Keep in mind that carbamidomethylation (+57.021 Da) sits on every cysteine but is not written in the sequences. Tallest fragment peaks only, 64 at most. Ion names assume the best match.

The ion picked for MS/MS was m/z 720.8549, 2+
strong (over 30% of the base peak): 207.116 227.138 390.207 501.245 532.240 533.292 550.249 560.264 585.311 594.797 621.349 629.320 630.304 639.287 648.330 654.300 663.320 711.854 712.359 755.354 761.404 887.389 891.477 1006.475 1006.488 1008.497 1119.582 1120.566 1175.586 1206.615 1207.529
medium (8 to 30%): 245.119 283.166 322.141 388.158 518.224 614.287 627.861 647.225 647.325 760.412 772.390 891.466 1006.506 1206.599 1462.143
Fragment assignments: {"533.29": "y5", "647.33": "y6", "760.41": "y7", "891.47": "y8", "1006.49": "y9", "1119.58": "y10", "1206.60": "y11", "322.14": "b3", "550.25": "b5", "629.32": "y6-H2O", "630.30": "y6-NH3", "594.80": "y11-H2O++", "532.24": "b5-H2O", "207.12": "a2", "711.85": "precursor-H2O++", "712.36": "precursor-H2O++ iso1"}
Leading candidate: AYSIDMINVTDAK 99%
Modified residues: none
Elemental formula: C62H101N15O22S
Error: -1.0 ppm
Bond coverage: 7 of 12
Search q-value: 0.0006
Protein match: Small ribosomal subunit protein eS8 (rps8e, A0ABY6HYK7)
Stretches of unproven order: A1-Y2, V9-K13

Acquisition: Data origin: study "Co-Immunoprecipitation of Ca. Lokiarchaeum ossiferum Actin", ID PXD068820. Organism of origin: Candidatus Lokiarchaeum ossiferum. Experimental condition: material: formaldehyde-crosslinked cell lysate; treatment: anti-Lokiactin antibody pull-down; extract: immunoprecipitation, on-bead digest. The digesting enzyme was trypsin. Data acquired on timsTOF HT.